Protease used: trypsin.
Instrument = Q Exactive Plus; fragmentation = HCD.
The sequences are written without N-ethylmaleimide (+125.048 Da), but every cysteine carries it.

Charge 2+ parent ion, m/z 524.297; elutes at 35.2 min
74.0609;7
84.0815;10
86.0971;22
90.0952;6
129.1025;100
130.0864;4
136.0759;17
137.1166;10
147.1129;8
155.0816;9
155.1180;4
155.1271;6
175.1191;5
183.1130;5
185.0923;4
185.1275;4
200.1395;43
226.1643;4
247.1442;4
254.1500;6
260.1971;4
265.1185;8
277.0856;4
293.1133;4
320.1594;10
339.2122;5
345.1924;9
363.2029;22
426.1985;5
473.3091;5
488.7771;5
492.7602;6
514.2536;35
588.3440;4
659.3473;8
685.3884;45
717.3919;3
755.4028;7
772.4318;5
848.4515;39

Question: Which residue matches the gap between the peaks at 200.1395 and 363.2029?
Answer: Peak-to-peak difference 163.0634; matches tyrosine (Y), residue mass 163.0633.

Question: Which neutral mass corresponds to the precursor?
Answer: That works out to 1046.579 Da: (m/z − 1.00728) × 2.

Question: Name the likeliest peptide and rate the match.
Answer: AKYPDNVLK
Confidence: 99%

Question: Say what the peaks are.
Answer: K-NH3 immonium (84.08); L/I immonium (86.10); y1-H2O (129.10); y1-NH3 (130.09); Y immonium (136.08); y1 (147.11); b2-NH3 (183.11); b2 (200.14); y2 (260.20); b3-H2O (345.19); b3 (363.20); PDNV internal (426.20); y4 (473.31); y8++ (488.78); y6 (685.39); y7 (848.45)

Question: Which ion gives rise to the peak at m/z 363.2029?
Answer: You are looking at b3 at m/z 363.2029, which corresponds to the first 3 residues (AKY), charge 1+.